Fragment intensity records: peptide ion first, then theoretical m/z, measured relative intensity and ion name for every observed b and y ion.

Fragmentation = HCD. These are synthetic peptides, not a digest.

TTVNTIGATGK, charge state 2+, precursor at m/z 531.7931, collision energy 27
```
1) 147.113:3 y1
2) 203.103:100 b2
3) 204.134:12 y2
4) 302.171:6 b3
5) 305.182:18 y3
6) 376.219:8 y4
7) 381.211:2 y8^2+
8) 416.214:7 b4
9) 430.745:16 y9^2+
10) 433.241:55 y5
11) 481.269:6 y10^2+
12) 517.262:5 b5
13) 546.325:33 y6
14) 630.346:1 b6
15) 647.372:36 y7
16) 761.415:92 y8
17) 860.484:79 y9
18) 961.531:5 y10
```

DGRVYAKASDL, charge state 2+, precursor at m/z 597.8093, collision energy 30
```
1) 132.102:8 y1
2) 247.129:17 y2
3) 329.157:5 b3
4) 334.161:8 y3
5) 395.714:7 b7^2+
6) 405.198:7 y4
7) 428.225:5 b4
8) 431.233:27 b8^2+
9) 474.749:41 b9^2+
10) 532.262:100 b10^2+
11) 533.293:9 y5
12) 540.296:56 y10^2+
13) 591.289:13 b5
14) 604.330:6 y6
15) 662.326:30 b6
16) 767.393:3 y7
17) 790.421:38 b7
18) 861.458:24 b8
19) 948.490:6 b9
```

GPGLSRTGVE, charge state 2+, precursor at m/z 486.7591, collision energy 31
```
1) 148.060:20 y1
2) 155.081:20 b2
3) 212.103:27 b3
4) 247.129:2 y2
5) 325.187:5 b4
6) 363.698:5 b8^2+
7) 413.233:3 b9^2+
8) 458.248:27 y9^2+
9) 561.299:7 y5
10) 568.320:5 b6
11) 648.331:75 y6
12) 726.389:29 b8
13) 761.415:20 y7
14) 818.437:100 y8
15) 825.458:14 b9
```

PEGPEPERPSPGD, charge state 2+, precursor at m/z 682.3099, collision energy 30
```
1) 227.103:80 b2
2) 284.124:53 b3
3) 288.119:43 y3
4) 375.151:3 y4
5) 381.177:2 b4
6) 427.704:5 y8^2+
7) 472.204:12 y5
8) 510.219:31 b5
9) 538.754:4 b10^2+
10) 540.751:16 y10^2+
11) 569.262:37 y11^2+
12) 587.280:2 b11^2+
13) 615.791:8 b12^2+
14) 628.305:11 y6
15) 633.784:8 y12^2+
16) 736.315:3 b7
17) 757.348:3 y7
18) 854.400:100 y8
19) 892.416:9 b8
20) 983.443:8 y9
21) 1076.501:9 b10
22) 1080.496:23 y10
23) 1137.517:83 y11
24) 1266.560:18 y12
```

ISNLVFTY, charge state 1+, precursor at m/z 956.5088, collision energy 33
```
1) 201.123:12 b2
2) 283.129:6 y2
3) 315.166:100 b3
4) 428.250:59 b4
5) 527.319:8 b5
```

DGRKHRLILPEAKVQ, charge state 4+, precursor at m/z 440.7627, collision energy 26
```
1) 147.076:5 y1
2) 246.145:3 y2
3) 326.198:11 b8^3+
4) 336.190:43 y6^2+
5) 363.893:46 b9^3+
6) 374.240:5 y3
7) 392.732:1 y7^2+
8) 396.244:21 b10^3+
9) 432.252:3 b7^2+
10) 439.258:10 b11^3+
11) 445.277:26 y4
12) 462.937:1 b12^3+
13) 488.794:24 b8^2+
14) 538.658:2 b14^3+
15) 545.336:100 b9^2+
16) 574.320:14 y5
17) 658.383:6 b11^2+
18) 671.372:20 y6
19) 693.902:3 b12^2+
```

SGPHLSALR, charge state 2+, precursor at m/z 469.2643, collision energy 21
```
1) 175.119:13 y1
2) 242.114:2 b3
3) 288.203:2 y2
4) 348.711:6 y6^2+
5) 359.240:6 y3
6) 379.172:22 b4
7) 397.238:100 y7^2+
8) 425.748:26 y8^2+
9) 446.272:47 y4
10) 492.257:30 b5
11) 559.356:42 y5
12) 579.289:4 b6
13) 650.326:2 b7
14) 696.415:21 y6
15) 763.410:10 b8
16) 793.468:2 y7
```

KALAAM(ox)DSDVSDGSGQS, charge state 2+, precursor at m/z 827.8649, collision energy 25
```
1) 200.139:6 b2
2) 234.108:31 y2
3) 291.130:31 y3
4) 313.223:19 b3
5) 378.162:12 y4
6) 384.261:24 b4
7) 435.183:23 y5
8) 455.298:17 b5
9) 509.747:4 b10^2+
10) 550.210:27 y6
11) 553.263:4 b11^2+
12) 602.333:16 b6
13) 610.777:7 b12^2+
14) 637.242:52 y7
15) 639.288:27 b13^2+
16) 682.804:39 b14^2+
17) 711.314:19 b15^2+
18) 717.360:12 b7
19) 736.311:8 y8
20) 775.344:94 b16^2+
21) 804.392:12 b8
22) 851.338:3 y9
23) 919.419:22 b9
24) 938.370:2 y10
25) 1018.487:100 b10
26) 1053.397:4 y11
27) 1105.519:41 b11
28) 1200.432:4 y12
29) 1220.546:34 b12
30) 1271.469:4 y13
31) 1277.568:15 b13
32) 1342.506:3 y14
33) 1364.600:25 b14
34) 1421.621:13 b15
```

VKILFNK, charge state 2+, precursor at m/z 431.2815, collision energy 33
```
1) 147.113:21 y1
2) 228.171:28 b2
3) 261.156:72 y2
4) 341.255:16 b3
5) 381.747:31 y6^2+
6) 408.224:72 y3
7) 454.339:2 b4
8) 521.308:65 y4
9) 601.407:1 b5
10) 634.392:100 y5
11) 762.487:22 y6
```